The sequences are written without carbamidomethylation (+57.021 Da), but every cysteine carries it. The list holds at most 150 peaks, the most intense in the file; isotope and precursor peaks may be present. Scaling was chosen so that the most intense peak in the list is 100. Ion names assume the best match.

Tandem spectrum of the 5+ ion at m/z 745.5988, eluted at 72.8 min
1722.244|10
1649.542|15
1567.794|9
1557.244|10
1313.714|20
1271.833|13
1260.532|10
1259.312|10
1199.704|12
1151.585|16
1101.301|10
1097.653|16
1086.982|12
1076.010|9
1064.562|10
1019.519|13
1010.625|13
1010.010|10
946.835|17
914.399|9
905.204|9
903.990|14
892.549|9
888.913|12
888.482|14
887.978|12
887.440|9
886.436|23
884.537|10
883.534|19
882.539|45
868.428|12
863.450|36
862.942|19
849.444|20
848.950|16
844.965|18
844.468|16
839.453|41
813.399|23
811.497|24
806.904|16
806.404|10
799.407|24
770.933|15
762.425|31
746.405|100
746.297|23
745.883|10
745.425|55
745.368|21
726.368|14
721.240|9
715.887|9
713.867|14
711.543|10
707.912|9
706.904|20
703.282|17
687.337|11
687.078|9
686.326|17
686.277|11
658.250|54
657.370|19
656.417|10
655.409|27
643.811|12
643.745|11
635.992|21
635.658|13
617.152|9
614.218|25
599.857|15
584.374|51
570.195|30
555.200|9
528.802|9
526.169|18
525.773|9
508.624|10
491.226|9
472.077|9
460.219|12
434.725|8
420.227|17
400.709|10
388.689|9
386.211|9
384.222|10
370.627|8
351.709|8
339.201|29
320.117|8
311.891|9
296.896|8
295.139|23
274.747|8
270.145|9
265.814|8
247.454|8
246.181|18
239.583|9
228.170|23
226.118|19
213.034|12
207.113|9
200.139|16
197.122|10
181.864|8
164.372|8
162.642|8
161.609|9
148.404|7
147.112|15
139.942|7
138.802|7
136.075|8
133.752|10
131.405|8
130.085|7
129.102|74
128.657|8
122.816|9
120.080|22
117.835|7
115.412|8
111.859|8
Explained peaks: y1 +K 147.112, y2 +V 246.181, y5 +PLQ 584.374, y6 +A 655.409, y8 +GV 811.497, y9 +A 882.539, y10 +K 1010.625, y11 +S 1097.653, y12^2+ +T 599.857, y13 +D 1313.714, y13^2+ 657.370, y14^2+ +V 706.904, y15^2+ +Q 770.933, y16^2+ +F 844.468, y17^2+ +S 887.978, y27^3+ 946.835, b2 +VK 228.170, b7 686.326, b8 +L 799.407, b9 +S 886.436, b14^2+ 713.867, b16^2+ +AN 806.404, b17^2+ +L 862.942, y1-H2O 129.102, y1-NH3 130.085, y15-NH3^2+ 762.425, b9-H2O 868.428, b9-H2O^2+ 434.725, b20-H2O^2+ 1010.010, internal LPQ 339.201, internal PQSF 460.219, internal PQSFQV 687.337, Imm-F 120.080, y6 M+1 656.417, b16^2+ M+1 806.904, y16^2+ M+1 844.965, b17^2+ M+1 863.450, b9 M+1 887.440, y17^2+ M+1 888.482
Sequences that fit: {"VKCSGPGLSPGMVRANLPQSFQVDTSKAGVAPLQVK": 0.99}
Modified residues: only the fixed ones; Elemental formula: C162H271N47O49S2; Calculated mass: 3722.9600 Da; Bond coverage: 21 of 35; Protein's organism: Homo sapiens; Order taken from the database: V1-K2, C3-G7, P10-R14, A15-N16, P18-Q19, G29-V30, P32-Q34

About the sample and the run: Sample: Homo sapiens. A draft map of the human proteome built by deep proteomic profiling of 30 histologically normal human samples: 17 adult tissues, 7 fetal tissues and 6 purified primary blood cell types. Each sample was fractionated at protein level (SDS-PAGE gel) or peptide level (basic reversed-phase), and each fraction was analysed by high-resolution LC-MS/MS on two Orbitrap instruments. Protease: trypsin. The data were collected using HCD fragmentation.